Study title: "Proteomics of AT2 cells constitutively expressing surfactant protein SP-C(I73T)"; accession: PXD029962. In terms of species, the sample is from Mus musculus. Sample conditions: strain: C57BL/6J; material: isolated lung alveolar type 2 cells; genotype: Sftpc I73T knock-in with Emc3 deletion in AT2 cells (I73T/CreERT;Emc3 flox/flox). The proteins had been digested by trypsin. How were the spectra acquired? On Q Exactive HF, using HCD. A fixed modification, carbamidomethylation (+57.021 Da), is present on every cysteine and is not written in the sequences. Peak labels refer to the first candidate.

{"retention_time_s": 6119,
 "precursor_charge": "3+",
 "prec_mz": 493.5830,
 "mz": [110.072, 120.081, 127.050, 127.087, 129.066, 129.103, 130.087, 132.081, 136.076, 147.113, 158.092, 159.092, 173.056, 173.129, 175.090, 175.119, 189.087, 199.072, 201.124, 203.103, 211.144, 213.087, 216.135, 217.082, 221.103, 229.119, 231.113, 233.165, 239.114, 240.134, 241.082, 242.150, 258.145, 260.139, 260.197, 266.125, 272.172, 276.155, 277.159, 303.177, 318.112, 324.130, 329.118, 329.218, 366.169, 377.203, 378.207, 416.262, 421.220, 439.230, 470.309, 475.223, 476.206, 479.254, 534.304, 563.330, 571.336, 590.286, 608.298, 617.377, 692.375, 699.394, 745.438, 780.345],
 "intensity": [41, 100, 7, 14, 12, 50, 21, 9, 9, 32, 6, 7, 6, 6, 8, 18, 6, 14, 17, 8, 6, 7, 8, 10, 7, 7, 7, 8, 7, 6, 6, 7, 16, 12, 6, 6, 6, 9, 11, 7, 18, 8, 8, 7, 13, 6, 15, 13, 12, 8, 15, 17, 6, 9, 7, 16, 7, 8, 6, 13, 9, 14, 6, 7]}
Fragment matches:
120.081  immonium F
158.092  y1-NH3
175.090  a2
175.119  y1
303.177  y2
318.112  b3
416.262  y3
563.330  y4
692.375  y5
Rank 1: AMDLVQEEFLQR, probability 0.99
Modifications: none
Monoisotopic mass: 1477.7235 Da
Precursor error: +2.5 ppm
Matched intensity: 25%
Taxon: Mus musculus
Measured neutral mass: 1477.727 Da